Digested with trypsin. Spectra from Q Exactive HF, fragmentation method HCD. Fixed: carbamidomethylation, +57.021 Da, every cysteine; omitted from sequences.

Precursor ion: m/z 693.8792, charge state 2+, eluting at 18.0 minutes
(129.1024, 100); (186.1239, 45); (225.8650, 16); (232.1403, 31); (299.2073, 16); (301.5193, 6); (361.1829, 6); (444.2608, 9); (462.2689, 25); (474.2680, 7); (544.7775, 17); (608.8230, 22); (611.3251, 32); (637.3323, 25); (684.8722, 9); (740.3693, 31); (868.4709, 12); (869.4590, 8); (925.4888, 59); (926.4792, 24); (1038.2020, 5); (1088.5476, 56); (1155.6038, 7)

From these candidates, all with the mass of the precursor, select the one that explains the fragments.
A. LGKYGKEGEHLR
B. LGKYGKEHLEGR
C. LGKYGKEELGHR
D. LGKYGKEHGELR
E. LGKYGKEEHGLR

LGKYGKEHLEGR (B). b and y ions matched: 10 for A, 14 for B, 10 for C, 11 for D and 10 for E.

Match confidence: secure
Identified fragments:
186.12 int(GK)
232.14 y2
299.21 b3
361.18 y3
444.26 b4-H2O
462.27 b4
474.27 y4
544.78 y9++
608.82 y10++
611.33 y5
637.33 y11++
684.87 prec-H2O++
740.37 y6
868.47 y7
925.49 y8
1088.55 y9
1155.60 b10